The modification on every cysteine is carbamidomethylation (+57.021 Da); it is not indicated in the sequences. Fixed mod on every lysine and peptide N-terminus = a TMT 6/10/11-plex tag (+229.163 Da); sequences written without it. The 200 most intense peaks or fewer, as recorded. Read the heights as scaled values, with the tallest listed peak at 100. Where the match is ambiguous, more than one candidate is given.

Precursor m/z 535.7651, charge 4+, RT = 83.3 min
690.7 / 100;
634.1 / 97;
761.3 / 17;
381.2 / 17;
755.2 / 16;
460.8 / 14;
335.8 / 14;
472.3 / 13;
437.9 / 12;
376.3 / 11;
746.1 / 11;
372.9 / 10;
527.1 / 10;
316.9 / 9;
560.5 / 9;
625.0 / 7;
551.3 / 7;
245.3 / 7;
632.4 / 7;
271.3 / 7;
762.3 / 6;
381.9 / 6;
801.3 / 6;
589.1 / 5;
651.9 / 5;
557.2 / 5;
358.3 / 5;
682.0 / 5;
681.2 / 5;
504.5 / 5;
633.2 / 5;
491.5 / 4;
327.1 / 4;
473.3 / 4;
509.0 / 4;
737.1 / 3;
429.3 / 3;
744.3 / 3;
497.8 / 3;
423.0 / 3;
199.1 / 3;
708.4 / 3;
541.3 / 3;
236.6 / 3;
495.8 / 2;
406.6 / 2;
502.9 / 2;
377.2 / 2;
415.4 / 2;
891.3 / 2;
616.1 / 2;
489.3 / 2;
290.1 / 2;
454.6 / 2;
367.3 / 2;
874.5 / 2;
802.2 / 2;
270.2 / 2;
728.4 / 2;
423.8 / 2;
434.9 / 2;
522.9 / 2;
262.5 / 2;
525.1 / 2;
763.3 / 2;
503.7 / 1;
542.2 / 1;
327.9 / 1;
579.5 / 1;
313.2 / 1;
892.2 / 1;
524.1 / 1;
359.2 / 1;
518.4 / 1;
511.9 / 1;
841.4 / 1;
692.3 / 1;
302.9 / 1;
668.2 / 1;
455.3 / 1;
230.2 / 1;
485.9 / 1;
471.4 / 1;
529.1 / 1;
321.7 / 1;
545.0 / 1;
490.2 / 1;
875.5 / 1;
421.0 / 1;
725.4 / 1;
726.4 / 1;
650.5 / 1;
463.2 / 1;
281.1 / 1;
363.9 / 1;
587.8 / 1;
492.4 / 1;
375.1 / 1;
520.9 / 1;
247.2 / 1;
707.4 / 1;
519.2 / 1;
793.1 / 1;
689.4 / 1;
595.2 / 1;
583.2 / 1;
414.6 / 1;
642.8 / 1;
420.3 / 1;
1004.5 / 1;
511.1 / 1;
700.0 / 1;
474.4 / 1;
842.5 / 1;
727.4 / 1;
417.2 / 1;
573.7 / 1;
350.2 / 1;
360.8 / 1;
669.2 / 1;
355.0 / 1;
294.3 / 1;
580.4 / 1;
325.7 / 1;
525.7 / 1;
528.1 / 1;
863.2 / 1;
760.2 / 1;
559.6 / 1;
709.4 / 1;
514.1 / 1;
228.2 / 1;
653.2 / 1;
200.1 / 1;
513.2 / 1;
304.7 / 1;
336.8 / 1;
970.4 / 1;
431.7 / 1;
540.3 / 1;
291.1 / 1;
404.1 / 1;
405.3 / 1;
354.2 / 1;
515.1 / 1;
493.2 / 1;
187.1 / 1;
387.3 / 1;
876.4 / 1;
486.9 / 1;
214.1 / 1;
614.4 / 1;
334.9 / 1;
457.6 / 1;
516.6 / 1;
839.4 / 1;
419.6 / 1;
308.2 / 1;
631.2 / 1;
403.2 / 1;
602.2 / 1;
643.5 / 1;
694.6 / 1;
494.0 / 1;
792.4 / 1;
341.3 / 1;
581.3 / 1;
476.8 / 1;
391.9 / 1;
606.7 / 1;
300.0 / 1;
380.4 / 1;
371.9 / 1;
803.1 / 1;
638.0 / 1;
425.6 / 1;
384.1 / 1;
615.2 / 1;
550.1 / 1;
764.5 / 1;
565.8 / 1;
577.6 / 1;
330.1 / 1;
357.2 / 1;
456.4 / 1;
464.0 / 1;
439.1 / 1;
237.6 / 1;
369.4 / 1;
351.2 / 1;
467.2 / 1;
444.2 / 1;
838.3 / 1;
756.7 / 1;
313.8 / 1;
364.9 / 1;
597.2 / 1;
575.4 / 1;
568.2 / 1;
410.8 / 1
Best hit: QNCELFEQLGEYK + an aluminium ion in place of three protons (+23.958 Da) (site open)
ID confidence: 90%
Could also be: -
Source protein: Albumin (ALB, P02768)
Organism: Homo sapiens
Neutral mass: 2139.031 Da
Peaks accounted for: 376.3 [y1 +K] | 560.5 [y7++] | 634.1 [y8++ +F] | 690.7 [y9++ +L] | 755.2 [y10++ +E] | 472.3 [b2 +QN] | 632.4 [b3 +C] | 316.9 [b3++] | 761.3 [b4 +E] | 381.2 [b4++] | 437.9 [b5++ +L] | 651.9 [b8++ +FE[+23.9581]Q] | 746.1 [y10-H2O++] | 377.2 [y1 13C] | 473.3 [b2 13C] | 762.3 [b4 13C]

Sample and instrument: Species sampled: Homo sapiens. Sample conditions: material: bronchoalveolar lavage fluid supernatant; mixed groups: active TB pretreatment and end of treatment in one TMT set; extract: albumin and IgG depleted, C18 StageTip fractionated peptides; fraction: fraction 3. The digesting enzyme was trypsin. The spectra come from Orbitrap Fusion Lumos, and fragmentation was by CID. The fragment scans are low resolution (about ±0.5 m/z).